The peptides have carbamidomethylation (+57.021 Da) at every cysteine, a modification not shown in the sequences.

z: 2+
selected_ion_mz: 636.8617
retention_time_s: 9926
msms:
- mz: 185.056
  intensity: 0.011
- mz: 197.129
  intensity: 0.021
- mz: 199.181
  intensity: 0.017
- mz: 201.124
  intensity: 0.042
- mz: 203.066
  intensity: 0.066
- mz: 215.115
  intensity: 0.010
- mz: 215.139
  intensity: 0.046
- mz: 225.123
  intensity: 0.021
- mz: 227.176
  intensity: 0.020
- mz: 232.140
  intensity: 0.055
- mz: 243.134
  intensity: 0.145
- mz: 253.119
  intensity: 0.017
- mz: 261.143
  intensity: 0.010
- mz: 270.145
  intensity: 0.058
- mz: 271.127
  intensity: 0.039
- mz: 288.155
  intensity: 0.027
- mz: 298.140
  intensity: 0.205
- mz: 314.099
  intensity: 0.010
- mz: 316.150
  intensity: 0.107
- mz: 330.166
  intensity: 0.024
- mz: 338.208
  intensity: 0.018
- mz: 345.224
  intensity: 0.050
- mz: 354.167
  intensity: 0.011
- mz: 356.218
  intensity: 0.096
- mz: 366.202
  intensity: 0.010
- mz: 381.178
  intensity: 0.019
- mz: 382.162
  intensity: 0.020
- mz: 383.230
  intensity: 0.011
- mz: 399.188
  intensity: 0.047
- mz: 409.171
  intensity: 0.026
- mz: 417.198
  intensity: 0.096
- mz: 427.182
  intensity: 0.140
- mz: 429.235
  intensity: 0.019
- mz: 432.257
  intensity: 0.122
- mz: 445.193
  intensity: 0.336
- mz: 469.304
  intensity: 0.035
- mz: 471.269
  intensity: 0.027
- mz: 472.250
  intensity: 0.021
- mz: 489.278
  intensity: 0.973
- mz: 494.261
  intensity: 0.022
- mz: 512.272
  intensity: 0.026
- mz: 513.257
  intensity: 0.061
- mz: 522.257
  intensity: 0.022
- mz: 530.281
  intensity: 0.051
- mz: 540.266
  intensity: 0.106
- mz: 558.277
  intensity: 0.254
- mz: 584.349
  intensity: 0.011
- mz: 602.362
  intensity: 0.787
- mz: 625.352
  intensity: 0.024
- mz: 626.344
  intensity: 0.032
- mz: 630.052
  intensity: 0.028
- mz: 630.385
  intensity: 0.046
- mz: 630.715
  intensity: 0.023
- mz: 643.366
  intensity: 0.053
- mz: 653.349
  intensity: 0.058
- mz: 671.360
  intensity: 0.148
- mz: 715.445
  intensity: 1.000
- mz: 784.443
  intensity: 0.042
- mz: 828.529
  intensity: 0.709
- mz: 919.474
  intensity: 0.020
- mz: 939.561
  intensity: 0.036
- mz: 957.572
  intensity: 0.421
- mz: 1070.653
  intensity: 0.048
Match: N[Deamidated]SLEILLGSIGR
Confidence: almost certain
Molecular formula: C55H97N15O19
Matched intensity: 91%
Backbone bonds with an ion: 9 of 11
Neutral mass: 1271.709 Da
Residues the ladder does not order: N1-S2, G11-R12
Ions assigned: {"y2": 232.140, "y3": 345.224, "y4": 432.257, "y5": 489.278, "y6": 602.362, "y7": 715.445, "y8": 828.529, "y9": 957.572, "y10": 1070.653, "b2": 203.066, "b3": 316.150, "b4": 445.193, "b5": 558.277, "b6": 671.360, "b7": 784.443, "y2-NH3": 215.115, "y5-H2O": 471.269, "y5-NH3": 472.250, "y6-H2O": 584.349, "y9-H2O": 939.561, "b2-H2O": 185.056, "b3-H2O": 298.140, "b4-H2O": 427.182, "b5-H2O": 540.266, "b6-H2O": 653.349, "a3": 288.155, "a4": 417.198, "a5": 530.281, "a6": 643.366, "internal IL-CO": 199.181, "internal SL": 201.124, "internal LE-CO": 215.139, "internal LE-H2O": 225.123, "internal IL": 227.176, "internal LE": 243.134, "internal SLE": 330.166, "internal LEI-H2O": 338.208, "internal LEI": 356.218, "internal LEIL": 469.304}

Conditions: The biological source of the sample is Homo sapiens. Experimental condition: run type: fraction series; material: cell lysate tryptic digest; method: 2D SCX-RP UHPLC-MS/MS, long gradients; fraction: SCX 10 mM salt step. Protein digestion was performed with trypsin. Precursor fragmentation: HCD.